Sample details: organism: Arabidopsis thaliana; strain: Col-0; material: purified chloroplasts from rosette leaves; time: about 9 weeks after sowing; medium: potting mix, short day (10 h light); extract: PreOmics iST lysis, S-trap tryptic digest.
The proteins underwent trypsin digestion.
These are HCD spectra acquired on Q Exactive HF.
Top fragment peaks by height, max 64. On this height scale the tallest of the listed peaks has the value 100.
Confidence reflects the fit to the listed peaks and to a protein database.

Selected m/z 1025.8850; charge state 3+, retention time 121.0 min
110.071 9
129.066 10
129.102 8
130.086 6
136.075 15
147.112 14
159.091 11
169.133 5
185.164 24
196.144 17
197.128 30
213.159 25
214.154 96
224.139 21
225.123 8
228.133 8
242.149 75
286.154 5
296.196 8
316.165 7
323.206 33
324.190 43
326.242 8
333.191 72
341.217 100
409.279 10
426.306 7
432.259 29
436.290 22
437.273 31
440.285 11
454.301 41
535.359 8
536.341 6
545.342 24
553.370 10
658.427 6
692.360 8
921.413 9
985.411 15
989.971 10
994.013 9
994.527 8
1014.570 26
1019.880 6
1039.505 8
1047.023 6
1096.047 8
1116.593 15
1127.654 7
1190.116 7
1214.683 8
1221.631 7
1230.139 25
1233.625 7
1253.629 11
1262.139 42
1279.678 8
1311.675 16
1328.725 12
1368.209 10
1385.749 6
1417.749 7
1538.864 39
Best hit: QIVLVGSM(ox)GGTNINHPLNSIGNANILVWK (confidence 0.99)
PTMs: oxidation on M8 | Molecular formula: C136H223N39O40S | Precursor mass error: -0.1 ppm | Backbone bonds with an ion: 17 of 28 | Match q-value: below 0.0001 | Observed mass: 3074.633 Da | Order taken from the database: Q1-I2, G9-H15, P16-L17, G21-N24
Peak annotations: y1+ at 147.112, y2+ at 333.191, y3+ at 432.259, y4+ at 545.342, y5+ at 658.427, y9+ at 1014.570, y10+ at 1127.654, y11+ at 1214.683, y12+ at 1328.725, y14+ at 1538.864, y21++ at 1116.593, y22++ at 1190.116, y23++ at 1233.625, y24++ at 1262.139, y25++ at 1311.675, y26++ at 1368.209, y27++ at 1417.749, b2+ at 242.149, b3+ at 341.217, b4+ at 454.301, b5+ at 553.370, y1-H2O+ at 129.102, y1-NH3+ at 130.086, y2-NH3+ at 316.165, y24-CH4SO++ at 1230.139, y24-NH3++ at 1253.629, y25-CH4SO++ at 1279.678, y27-CH4SO++ at 1385.749, b2-H2O+ at 224.139, b2-NH3+ at 225.123, b3-H2O+ at 323.206, b3-NH3+ at 324.190, b4-H2O+ at 436.290, b4-NH3+ at 437.273, b5-H2O+ at 535.359, b5-NH3+ at 536.341, a2+ at 214.154, a4+ at 426.306, precursor-H2O+++ at 1019.880, IV-CO internal at 185.164, IV internal at 213.159, NI internal at 228.133, VW internal at 286.154, IVL internal at 326.242, NILV internal at 440.285, immonium H at 110.071, immonium W at 159.091